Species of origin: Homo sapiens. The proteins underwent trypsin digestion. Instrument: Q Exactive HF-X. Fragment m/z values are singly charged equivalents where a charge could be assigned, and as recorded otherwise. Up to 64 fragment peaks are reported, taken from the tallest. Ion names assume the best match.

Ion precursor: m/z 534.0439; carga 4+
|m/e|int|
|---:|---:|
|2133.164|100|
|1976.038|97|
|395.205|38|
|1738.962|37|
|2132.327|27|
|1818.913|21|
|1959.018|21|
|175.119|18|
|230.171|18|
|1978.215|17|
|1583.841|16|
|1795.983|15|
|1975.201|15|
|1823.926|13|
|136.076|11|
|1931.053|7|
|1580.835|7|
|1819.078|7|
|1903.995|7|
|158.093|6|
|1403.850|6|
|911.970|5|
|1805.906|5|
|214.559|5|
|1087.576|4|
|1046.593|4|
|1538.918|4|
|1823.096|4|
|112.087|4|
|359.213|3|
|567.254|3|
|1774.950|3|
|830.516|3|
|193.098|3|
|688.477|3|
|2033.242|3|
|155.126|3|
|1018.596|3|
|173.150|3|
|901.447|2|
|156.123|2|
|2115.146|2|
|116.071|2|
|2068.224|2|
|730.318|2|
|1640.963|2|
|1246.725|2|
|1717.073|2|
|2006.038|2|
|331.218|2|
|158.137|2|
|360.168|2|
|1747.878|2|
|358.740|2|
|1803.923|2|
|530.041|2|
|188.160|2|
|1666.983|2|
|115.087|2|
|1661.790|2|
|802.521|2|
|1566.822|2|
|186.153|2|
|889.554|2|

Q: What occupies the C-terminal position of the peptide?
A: Residue: arginine (R).

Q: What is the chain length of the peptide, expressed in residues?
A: 12 residues.

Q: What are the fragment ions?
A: imm. R-NH3 (112.087); imm. Y (136.076); y1-NH3 (158.093); y1 (175.119); intact tag (230.171); a1 (331.218); b2^2 (358.740); b1 (359.213); y3 (395.205); y5 (567.254); a2 (688.477); y6 (730.318); a3 (802.521); b3 (830.516); a5 (1018.596); b5 (1046.593); y7 (1087.576); b6 (1403.850); b9 (1738.962); y11 (1774.950); b10 (1795.983); parent (2133.164)

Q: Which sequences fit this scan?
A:
  (+229.16)-EK(+229.16)NSEK(+229.16)YGDGYR: 99%

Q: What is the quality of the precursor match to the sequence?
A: Calculated m/z 534.0440 implies an error of -0.3 ppm.

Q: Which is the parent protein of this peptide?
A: DBIRD complex subunit ZNF326 (ZNF326, Q5BKZ1), residues 298 to 309.